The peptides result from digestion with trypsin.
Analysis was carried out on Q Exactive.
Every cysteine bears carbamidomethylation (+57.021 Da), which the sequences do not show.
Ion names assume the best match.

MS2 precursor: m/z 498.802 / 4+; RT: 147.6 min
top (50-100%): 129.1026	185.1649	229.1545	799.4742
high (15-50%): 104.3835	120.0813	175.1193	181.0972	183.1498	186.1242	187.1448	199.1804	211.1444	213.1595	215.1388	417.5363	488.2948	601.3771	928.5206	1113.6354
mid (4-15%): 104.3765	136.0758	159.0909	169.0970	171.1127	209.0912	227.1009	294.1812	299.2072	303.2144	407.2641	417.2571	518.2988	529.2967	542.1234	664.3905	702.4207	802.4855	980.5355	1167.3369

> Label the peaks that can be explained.
175.1193 -> y1; 185.1649 -> a2; 213.1595 -> b2; 299.2072 -> internal LGK; 303.2144 -> y2; 417.2571 -> y3; 488.2948 -> y4; 601.3771 -> y5; 664.3905 -> y12^2; 702.4207 -> y6; 799.4742 -> y7; 928.5206 -> y8; 1113.6354 -> y10

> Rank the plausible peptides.
1) VIEPLITLGKEPTLANKR (confidence 99%)

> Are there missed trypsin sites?
Yes: after K10 and K17 (2 in all).

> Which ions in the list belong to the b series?
b2.